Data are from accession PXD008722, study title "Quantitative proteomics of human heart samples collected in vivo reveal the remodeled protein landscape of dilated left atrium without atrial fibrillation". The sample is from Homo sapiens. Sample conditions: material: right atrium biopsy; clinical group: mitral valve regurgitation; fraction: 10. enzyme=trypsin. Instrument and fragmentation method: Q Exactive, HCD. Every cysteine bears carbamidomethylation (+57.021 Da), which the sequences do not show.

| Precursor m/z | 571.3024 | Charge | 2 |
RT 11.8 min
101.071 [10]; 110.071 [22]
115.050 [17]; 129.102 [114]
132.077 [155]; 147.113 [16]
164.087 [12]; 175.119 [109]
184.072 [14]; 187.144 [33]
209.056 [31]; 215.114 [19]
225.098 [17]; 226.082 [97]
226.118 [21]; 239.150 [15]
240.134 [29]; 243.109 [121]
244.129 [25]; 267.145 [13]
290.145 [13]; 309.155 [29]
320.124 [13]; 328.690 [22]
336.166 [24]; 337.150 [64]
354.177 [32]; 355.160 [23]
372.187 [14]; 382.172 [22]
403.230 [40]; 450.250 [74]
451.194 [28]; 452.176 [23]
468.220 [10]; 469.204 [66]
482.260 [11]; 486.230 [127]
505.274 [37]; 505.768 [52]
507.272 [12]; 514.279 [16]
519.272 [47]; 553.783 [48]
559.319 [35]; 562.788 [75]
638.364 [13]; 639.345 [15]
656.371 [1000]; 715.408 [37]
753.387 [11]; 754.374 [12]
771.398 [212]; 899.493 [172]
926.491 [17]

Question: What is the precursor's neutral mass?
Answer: Mass (neutral) 1140.590 Da, computed as (m/z − 1.00728) × 2.

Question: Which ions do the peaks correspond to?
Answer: 101.07 is immonium Q; 175.12 is y1; 215.11 is a2; 225.10 is b2-H2O; 226.08 is b2-NH3; 243.11 is b2; 244.13 is internal-KD; 290.15 is y2; 328.69 is y6 2+; 354.18 is b3-NH3; 372.19 is internal-QKD; 403.23 is y3; 450.25 is y8 2+; 468.22 is b4-H2O; 469.20 is b4-NH3; 482.26 is internal-PGVLD; 486.23 is b4; 505.27 is y9-H2O 2+; 505.77 is y9-NH3 2+; 514.28 is y9 2+; 559.32 is y5; 562.79 is prec-NH3 2+; 638.36 is y6-H2O; 639.35 is y6-NH3; 656.37 is y6; 753.39 is y7-H2O; 754.37 is y7-NH3; 771.40 is y7; 899.49 is y8

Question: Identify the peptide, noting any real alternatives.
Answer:
1. NQKDPGVLDR, probability 0.99

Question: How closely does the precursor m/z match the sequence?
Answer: The calculated m/z is 571.3016, so the error is +1.3 ppm.

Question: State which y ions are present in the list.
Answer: y1, y2, y3, y5, y6, y7, y8 and y9.